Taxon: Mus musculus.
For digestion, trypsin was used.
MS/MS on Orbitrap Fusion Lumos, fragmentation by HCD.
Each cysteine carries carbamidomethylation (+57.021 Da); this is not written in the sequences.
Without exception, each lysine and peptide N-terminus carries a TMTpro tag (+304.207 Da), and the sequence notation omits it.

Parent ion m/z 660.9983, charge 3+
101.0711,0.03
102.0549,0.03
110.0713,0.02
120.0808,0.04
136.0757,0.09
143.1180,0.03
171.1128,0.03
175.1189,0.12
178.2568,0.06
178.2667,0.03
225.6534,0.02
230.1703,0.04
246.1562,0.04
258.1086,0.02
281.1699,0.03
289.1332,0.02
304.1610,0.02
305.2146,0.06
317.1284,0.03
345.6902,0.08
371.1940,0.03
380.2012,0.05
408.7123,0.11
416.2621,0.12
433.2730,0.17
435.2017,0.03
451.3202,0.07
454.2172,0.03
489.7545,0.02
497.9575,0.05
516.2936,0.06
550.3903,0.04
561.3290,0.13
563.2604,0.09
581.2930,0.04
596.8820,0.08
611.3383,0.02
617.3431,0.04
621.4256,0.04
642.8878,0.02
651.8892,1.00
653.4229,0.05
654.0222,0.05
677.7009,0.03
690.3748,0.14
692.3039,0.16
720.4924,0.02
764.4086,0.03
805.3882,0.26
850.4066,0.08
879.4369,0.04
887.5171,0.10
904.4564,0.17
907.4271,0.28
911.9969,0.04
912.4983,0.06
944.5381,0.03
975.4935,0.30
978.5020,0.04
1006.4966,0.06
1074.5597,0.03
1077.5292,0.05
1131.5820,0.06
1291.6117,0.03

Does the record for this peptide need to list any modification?
No, nothing to report.

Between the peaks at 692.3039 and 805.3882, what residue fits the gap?
They sit 113.0843 apart, and that matches leucine or isoleucine (L/I) (residue mass 113.0841).

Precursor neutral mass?
1979.973 Da [(m/z − 1.00728) × 3].

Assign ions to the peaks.
y1 +R (175.1189); y2 +E (304.1610); y3 +M (435.2017); y4 +Q (563.2604); y5 +E (692.3039); y6 +L (805.3882); y7 +V (904.4564); y8 +A (975.4935); y9 +V (1074.5597); y10 +G (1131.5820); y11 +C (1291.6117); b1 +Q (433.2730); b2 +Q (561.3290); b3 +E (690.3748); b4 +C (850.4066); b5 +G (907.4271); b6 +V (1006.4966); b7 +A (1077.5292); a5 (879.4369); a6 (978.5020); VA-CO internal (143.1180); VA internal (171.1128); QE internal (258.1086); CGV internal (317.1284); LEQ internal (371.1940); immonium Q (101.0711); immonium E (102.0549); tag ion (305.2146)

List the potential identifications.
1) QQECGVAVLEQMER [very strong, 99%]

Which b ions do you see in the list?
b1, b2, b3, b4, b5, b6 and b7.